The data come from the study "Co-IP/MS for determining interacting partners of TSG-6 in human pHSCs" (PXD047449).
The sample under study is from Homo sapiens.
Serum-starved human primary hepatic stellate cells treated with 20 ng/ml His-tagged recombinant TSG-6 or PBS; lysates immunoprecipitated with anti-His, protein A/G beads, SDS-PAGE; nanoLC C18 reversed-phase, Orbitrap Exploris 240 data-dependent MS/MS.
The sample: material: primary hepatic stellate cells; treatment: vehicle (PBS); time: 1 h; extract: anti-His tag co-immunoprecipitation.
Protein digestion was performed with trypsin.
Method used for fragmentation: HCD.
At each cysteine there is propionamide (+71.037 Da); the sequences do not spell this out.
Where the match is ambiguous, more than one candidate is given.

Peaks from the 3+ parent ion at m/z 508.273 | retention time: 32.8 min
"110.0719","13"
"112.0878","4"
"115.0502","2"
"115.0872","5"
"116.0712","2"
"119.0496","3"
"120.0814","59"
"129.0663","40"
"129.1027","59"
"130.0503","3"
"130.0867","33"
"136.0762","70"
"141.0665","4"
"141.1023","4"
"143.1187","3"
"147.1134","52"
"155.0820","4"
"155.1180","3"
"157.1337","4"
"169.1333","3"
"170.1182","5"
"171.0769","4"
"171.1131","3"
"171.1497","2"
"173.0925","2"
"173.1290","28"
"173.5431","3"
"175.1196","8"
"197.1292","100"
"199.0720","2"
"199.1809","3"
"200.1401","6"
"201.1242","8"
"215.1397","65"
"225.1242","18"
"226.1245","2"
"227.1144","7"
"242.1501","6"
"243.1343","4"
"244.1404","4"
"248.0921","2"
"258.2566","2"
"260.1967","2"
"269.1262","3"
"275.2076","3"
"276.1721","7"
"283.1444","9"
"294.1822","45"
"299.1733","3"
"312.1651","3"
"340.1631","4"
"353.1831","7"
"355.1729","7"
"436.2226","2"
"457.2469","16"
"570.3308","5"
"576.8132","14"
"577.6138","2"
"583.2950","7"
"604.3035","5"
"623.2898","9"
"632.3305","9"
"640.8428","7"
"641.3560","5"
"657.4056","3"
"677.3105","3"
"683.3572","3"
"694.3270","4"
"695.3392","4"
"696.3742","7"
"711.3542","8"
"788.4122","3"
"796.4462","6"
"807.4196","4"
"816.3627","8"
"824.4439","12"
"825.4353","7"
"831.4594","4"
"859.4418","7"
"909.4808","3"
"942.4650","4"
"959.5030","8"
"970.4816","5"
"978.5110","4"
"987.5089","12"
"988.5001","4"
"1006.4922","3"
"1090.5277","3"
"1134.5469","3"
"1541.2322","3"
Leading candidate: EIQSRPGNALYFK (very high, 99%)
Formula: C69H107N19O20 | Calculated monoisotopic mass: 1521.7940 Da | Intensity explained: 52% | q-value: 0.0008 | Protein's organism: Homo sapiens | Measured neutral mass: 1521.797 Da | Order not fixed by the main ion series: E1-I2, S4-R5, P6-A9
Matched peaks: 112.0878 (imm. R-NH3); 120.0814 (imm. F); 129.1027 (y1-H2O); 130.0867 (y1-NH3); 136.0762 (imm. Y); 147.1134 (y1); 155.0820 (internal-PG); 215.1397 (a2); 225.1242 (b2-H2O); 242.1501 (internal-IQ); 243.1343 (b2); 244.1404 (internal-SR); 269.1262 (internal-PGN); 276.1721 (y2-H2O); 294.1822 (y2); 299.1733 (internal-NAL); 340.1631 (internal-PGNA); 353.1831 (b3-H2O); 457.2469 (y3); 570.3308 (y4); 576.8132 (y10^2+); 632.3305 (y11-NH3^2+); 640.8428 (y11^2+); 909.4808 (y8)